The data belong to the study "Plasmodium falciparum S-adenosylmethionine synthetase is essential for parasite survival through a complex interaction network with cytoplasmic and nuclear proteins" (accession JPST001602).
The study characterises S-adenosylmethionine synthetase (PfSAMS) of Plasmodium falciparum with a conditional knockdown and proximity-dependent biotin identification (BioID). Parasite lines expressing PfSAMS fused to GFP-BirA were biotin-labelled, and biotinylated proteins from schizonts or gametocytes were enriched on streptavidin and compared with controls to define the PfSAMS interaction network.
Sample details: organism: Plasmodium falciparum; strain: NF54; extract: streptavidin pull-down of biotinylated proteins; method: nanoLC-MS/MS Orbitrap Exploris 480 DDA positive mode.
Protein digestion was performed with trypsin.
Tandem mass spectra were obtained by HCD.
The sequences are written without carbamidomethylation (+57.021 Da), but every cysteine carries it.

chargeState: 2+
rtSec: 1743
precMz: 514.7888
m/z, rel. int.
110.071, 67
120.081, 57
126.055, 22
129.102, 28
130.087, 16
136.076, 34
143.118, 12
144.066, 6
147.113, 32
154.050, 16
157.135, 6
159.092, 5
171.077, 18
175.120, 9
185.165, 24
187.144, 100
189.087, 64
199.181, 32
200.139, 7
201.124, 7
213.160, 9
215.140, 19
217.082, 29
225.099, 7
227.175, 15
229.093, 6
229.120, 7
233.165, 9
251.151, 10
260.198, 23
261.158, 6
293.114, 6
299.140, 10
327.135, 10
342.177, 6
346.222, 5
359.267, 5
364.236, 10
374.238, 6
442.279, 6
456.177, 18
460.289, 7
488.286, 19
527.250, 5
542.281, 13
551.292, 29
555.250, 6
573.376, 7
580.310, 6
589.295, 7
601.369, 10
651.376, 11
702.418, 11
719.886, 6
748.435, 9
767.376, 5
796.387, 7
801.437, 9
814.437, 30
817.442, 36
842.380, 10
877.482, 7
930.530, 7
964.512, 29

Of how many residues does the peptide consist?
A total of 8 residues.

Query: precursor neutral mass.
It is 1027.563 Da, since (m/z − 1.00728) × 2 gives that value.

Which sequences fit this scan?
TLYYEVLK, 95%

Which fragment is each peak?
{"187.144": "a(2)", "136.076": "Y immonium", "147.113": "y(1)", "814.437": "y(6)", "129.102": "y(1)-H2O", "260.198": "y(2)", "215.140": "b(2)", "456.177": "internal YYE", "130.087": "y(1)-NH3", "651.376": "y(5)", "555.250": "internal YYEV", "359.267": "y(3)"}
Probably co-isolated: SELLHSEFINNIK (3+), giving b(2) 217.082, y(3) 374.238, y(4) 488.286, b(5) 580.310, y(5) 601.369, y(6) 748.435, b(7) 796.387, y(7) 877.482, y(8) 964.512